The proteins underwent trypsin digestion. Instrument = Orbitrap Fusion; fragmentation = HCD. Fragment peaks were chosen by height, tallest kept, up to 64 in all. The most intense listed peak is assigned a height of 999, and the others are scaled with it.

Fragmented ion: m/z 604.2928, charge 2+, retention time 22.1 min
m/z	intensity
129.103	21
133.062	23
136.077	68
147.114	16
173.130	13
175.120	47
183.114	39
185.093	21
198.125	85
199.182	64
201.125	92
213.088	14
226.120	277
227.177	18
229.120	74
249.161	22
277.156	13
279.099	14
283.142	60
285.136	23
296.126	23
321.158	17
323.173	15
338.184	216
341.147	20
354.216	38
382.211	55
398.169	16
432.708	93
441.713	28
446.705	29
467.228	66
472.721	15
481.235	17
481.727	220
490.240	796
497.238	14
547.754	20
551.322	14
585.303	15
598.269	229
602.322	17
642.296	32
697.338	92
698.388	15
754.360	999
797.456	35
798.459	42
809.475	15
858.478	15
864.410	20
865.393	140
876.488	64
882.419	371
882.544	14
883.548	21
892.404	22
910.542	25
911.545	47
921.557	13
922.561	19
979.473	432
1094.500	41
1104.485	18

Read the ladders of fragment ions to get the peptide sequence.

Given a precursor m/z of 604.2928 and a charge of 2+, the neutral mass equals 1206.571 Da.

y-ion series, C-terminus onward, starting at 19.018 (water plus a proton):
y1 175.120: +156.102 = R
y2 338.184: +163.064 = Y
y3 467.228: +129.044 = E
y4 598.269: +131.041 = M
y5 697.338: +99.069 = V
y6 754.360: +57.022 = G
y7 882.419: +128.059 = Q
y8 979.473: +97.054 = P
y9 1094.500: +115.027 = D
Last y -> MH+ (whole peptide): 113.08 = L/I

Matched to IDPQGVMEYR, 1206.570 Da calc. The masses do not tell L from I, so that choice is not read from the ladders.

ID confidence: 0.99
Labelled peaks: 175.12 = y1 +R; 338.18 = y2 +Y; 467.23 = y3 +E; 598.27 = y4 +M; 697.34 = y5 +V; 754.36 = y6 +G; 882.42 = y7 +Q; 441.71 = y7^2; 979.47 = y8 +P; 490.24 = y8^2; 1094.50 = y9 +D; 547.75 = y9^2; 229.12 = b2 +ID; 321.16 = y2-17; 864.41 = y7-18; 865.39 = y7-17; 432.71 = y7-18^2; 481.24 = y8-18^2; 481.73 = y8-17^2; 201.13 = a2; 185.09 = int(DP-28); 198.13 = int(PQ-28); 213.09 = int(DP); 226.12 = int(PQ); 283.14 = int(PQG); 341.15 = int(DPQ); 382.21 = int(PQGV); 398.17 = int(DPQG); 642.30 = int(PQGVME); 136.08 = immonium Y